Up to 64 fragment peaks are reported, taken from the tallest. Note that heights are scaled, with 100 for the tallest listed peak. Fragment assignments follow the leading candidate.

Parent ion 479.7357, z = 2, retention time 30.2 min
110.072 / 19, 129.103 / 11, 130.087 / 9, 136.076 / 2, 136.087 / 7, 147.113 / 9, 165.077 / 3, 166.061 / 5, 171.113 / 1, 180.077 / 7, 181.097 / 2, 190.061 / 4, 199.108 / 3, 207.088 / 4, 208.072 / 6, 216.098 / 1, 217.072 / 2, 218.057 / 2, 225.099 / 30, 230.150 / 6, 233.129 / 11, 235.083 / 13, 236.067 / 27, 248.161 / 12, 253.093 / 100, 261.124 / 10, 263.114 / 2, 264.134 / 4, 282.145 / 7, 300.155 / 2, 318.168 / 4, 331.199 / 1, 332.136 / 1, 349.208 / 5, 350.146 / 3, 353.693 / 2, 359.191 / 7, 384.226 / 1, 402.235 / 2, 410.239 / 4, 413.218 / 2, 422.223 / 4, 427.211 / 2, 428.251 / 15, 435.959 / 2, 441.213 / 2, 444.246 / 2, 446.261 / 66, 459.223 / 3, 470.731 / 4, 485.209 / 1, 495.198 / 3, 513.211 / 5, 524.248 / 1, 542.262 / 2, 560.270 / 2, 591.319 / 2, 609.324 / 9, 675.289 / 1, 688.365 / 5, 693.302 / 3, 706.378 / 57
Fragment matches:
mz,ion
147.113,y1
248.161,y2
349.208,y3
446.261,y4
609.324,y5
706.378,y6
353.693,y6^2
422.223,y7^2
253.093,b2
350.146,b3
513.211,b4
129.103,y1-H2O
130.087,y1-NH3
230.150,y2-H2O
331.199,y3-H2O
428.251,y4-H2O
591.319,y5-H2O
688.365,y6-H2O
413.218,y7-H2O^2
235.083,b2-H2O
332.136,b3-H2O
495.198,b4-H2O
693.302,b6-H2O
225.099,a2
470.731,parent-H2O^2
171.113,PT-CO internal
181.097,PT-H2O internal
199.108,PT internal
233.129,PY-CO internal
261.124,PY internal
282.145,PTT-H2O internal
300.155,PTT internal
459.223,PYPT internal
560.270,PYPTT internal
110.072,imm(H)
136.076,imm(Y)
Best hit: DHPYPTTK
Confidence in the match: 0.99
Modifications: none | Formula: C43H63N11O14 | Calculated monoisotopic mass: 957.4556 Da | Bonds covered: 7 of 7 | Residues whose order the peaks leave open: none

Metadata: The material is from Homo sapiens. Dissociation method: HCD.